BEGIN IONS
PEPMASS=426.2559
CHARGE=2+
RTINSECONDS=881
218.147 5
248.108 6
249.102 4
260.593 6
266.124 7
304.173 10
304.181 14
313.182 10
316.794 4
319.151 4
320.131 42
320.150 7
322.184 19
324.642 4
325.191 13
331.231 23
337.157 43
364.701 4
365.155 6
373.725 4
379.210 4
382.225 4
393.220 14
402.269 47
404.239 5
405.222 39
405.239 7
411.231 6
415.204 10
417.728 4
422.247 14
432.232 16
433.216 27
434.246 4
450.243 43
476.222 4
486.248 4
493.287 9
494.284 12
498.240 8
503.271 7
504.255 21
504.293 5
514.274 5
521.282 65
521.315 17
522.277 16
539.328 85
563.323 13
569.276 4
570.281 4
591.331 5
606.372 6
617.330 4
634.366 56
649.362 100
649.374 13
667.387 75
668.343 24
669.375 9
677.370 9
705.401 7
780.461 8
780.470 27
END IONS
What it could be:
1. ALQHAIAK | high
PTMs: none; Precursor mass error: -6.1 ppm; Matched intensity: 54%; Bonds covered: 7 of 7; Organism: Caulobacter vibrioides; Stretches of unproven order: none
Fragment ions:
m/z 218.147: y2
m/z 266.124: internal QH
m/z 313.182: b3
m/z 322.184: internal HAI
m/z 331.231: y3
m/z 379.210: internal LQH
m/z 382.225: y7-NH3^2
m/z 393.220: internal HAIA
m/z 402.269: y4
m/z 422.247: a4
m/z 432.232: b4-H2O
m/z 433.216: b4-NH3
m/z 450.243: b4
m/z 493.287: a5
m/z 503.271: b5-H2O
m/z 504.255: b5-NH3
m/z 521.282: b5
m/z 539.328: y5
m/z 606.372: a6
m/z 617.330: b6-NH3
m/z 634.366: b6
m/z 667.387: y6
m/z 705.401: b7
m/z 780.470: y7

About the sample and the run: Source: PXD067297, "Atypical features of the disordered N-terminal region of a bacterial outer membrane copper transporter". Sample organism: Caulobacter vibrioides NA1000. Digest: trypsin. MS used: timsTOF Pro.